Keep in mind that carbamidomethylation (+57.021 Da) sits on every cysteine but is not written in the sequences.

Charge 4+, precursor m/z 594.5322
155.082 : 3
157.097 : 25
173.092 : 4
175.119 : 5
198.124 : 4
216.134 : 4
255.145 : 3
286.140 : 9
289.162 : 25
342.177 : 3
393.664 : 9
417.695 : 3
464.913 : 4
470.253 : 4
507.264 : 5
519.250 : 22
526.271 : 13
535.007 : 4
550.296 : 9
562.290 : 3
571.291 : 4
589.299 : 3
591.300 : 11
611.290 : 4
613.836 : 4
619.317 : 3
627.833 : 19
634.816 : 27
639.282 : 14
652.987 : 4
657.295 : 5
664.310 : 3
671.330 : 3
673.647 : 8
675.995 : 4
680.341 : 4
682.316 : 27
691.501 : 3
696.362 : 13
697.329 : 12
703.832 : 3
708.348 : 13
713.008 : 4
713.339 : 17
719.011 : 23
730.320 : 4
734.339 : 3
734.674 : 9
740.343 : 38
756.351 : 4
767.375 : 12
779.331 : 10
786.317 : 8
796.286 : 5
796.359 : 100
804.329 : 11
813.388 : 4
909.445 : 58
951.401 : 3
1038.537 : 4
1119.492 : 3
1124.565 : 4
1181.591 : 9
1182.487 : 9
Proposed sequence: GVEAARDNM(ox)FSGSKINYTENR
P(correct): 99%
Chemical formula: C98H155N31O36S
Calculated mass: 2374.0972 Da
Error: +1.1 ppm
Explained intensity: 62%
Bonds covered: 14 of 20
Source protein: Glucose-6-phosphate isomerase (Gpi, P06745)
Position in protein: 76-96
Species: Mus musculus
Precursor neutral mass: 2374.100 Da
Order taken from the database: G1-V2, A5-N8, S13-K14, T18-E19
Fragment matches: y1 175.12 | y2 289.16 | y4 519.25 | y5 682.32 | y6 796.36 | y7 909.45 | y9 1124.57 | y10 1181.59 | y10++ 591.30 | y11++ 634.82 | y12++ 708.35 | y17+++ 673.65 | y18+++ 697.33 | y19+++ 740.34 | b2 157.10 | b3 286.14 | b8 813.39 | b20+++ 734.34 | y5-H2O 664.31 | y6-NH3 779.33 | int SK-H2O 198.12 | int SK 216.13 | b20+++ iso1 734.67

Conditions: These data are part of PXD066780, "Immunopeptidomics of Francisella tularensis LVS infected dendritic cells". Digestion enzyme: none used. Spectra from Q Exactive.